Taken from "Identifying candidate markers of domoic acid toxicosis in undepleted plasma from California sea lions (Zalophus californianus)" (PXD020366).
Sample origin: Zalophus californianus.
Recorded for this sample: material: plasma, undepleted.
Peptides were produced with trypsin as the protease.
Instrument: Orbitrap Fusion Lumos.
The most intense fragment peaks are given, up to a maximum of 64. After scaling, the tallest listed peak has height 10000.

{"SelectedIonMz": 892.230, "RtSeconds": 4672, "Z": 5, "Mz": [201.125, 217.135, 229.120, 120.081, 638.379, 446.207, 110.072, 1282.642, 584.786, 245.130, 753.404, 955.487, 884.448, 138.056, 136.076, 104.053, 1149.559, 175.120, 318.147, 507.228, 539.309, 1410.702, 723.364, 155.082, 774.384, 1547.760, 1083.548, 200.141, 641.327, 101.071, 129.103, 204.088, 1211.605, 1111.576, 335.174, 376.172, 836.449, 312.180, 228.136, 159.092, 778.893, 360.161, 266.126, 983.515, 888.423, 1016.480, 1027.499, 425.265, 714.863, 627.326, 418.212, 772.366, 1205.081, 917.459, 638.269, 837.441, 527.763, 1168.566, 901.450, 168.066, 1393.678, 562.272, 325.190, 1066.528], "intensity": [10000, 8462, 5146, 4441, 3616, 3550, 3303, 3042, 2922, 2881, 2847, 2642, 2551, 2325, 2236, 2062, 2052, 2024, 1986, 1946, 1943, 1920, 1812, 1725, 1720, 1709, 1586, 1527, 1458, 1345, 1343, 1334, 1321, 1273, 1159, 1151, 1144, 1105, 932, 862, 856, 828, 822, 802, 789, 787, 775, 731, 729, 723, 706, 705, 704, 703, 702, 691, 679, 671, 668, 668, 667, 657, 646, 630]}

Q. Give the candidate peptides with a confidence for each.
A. N(deam)IMPFPGYQPLNFHNIFQPFFDMIHQAQQAMDVNLHR [probable]

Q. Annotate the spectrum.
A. y1 (175.120), y2 (312.180), y3 (425.265), y4 (539.309), y5 (638.379), y6 (753.404), y7 (884.448), y8 (955.487), y9 (1083.548), y10 (1211.605), y11 (1282.642), y12 (1410.702), y13 (1547.760), y13(2+) (774.384), y17(2+) (1027.499), y19(2+) (1149.559), b2 (229.120), b3 (360.161), y12-17 (1393.678), y20-17(2+) (1205.081), a2 (201.125), PG internal (155.082), LN-28 internal (200.141), PF-28 internal (217.135), LN internal (228.136), PF internal (245.130), HQ internal (266.126), PGY internal (318.147), PLN internal (325.190), MPF internal (376.172), PGYQ internal (446.207), PFFD internal (507.228), PFPGY internal (562.272), PFFDM internal (638.269), PLNFHN internal (723.364), imm Q (101.071), imm M (104.053), imm H (110.072), imm F (120.081), imm Y (136.076)

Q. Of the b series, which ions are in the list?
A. b2 and b3.